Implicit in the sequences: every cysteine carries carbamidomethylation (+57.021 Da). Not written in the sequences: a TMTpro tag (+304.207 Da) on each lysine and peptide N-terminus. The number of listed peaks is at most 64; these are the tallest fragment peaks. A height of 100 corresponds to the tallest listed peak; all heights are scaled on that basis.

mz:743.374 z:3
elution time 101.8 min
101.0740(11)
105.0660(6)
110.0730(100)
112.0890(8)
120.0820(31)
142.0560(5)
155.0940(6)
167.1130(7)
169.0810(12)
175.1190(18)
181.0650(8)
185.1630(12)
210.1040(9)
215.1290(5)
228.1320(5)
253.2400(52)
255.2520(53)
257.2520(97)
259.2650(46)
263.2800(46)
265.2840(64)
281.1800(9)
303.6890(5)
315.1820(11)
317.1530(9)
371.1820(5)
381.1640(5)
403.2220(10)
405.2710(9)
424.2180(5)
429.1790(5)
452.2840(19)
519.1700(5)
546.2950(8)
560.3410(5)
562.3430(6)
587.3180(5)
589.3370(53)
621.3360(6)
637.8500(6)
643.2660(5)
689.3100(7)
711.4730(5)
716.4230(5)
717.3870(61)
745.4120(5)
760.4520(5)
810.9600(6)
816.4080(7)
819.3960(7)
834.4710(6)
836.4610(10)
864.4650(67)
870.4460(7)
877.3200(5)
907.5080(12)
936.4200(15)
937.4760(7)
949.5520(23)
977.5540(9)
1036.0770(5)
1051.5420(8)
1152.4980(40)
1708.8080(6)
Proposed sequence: FHQFLVSETECGNISR
Estimated confidence: 0.99
Mods: only the fixed ones
Intensity explained: 41%
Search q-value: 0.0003
Protein: tRNA (cytosine(34)-C(5))-methyltransferase (Nsun2, A0A8C2LF44)
Residues: 143-158
Taxon: Cricetulus griseus
Peak labels:
101.0740(11) ?
105.0660(6) ?
110.0730(100) imm(H)
112.0890(8) ?
120.0820(31) imm(F)
142.0560(5) ?
155.0940(6) ?
167.1130(7) ?
169.0810(12) ?
175.1190(18) y1
181.0650(8) ?
185.1630(12) ?
210.1040(9) ?
215.1290(5) ?
228.1320(5) ?
253.2400(52) ?
255.2520(53) ?
257.2520(97) ?
259.2650(46) ?
263.2800(46) ?
265.2840(64) ?
281.1800(9) ?
303.6890(5) ?
315.1820(11) ?
317.1530(9) ?
371.1820(5) ?
381.1640(5) ?
403.2220(10) ?
405.2710(9) ?
424.2180(5) b4-NH3++
429.1790(5) ?
452.2840(19) b1
519.1700(5) ?
546.2950(8) y5
560.3410(5) ?
562.3430(6) ?
587.3180(5) ?
589.3370(53) b2
621.3360(6) ?
637.8500(6) b8-H2O++
643.2660(5) ?
689.3100(7) y6-NH3
711.4730(5) ?
716.4230(5) ?
717.3870(61) b3
745.4120(5) ?
760.4520(5) ?
810.9600(6) ?
816.4080(7) ?
819.3960(7) ?
834.4710(6) ?
836.4610(10) ?
864.4650(67) b4
870.4460(7) ?
877.3200(5) ?
907.5080(12) ?
936.4200(15) y8
937.4760(7) ?
949.5520(23) a5
977.5540(9) b5
1036.0770(5) ?
1051.5420(8) ?
1152.4980(40) y10
1708.8080(6) ?

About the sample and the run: Sample origin: Cricetulus griseus. Recorded for this sample: run type: fraction series; strain: CHO-K1 GS; material: cells; extract: tryptic peptides, high pH reversed-phase fraction; fraction: fraction 3. Peptides were generated by digestion with trypsin. What were the spectra measured on? timsTOF Pro.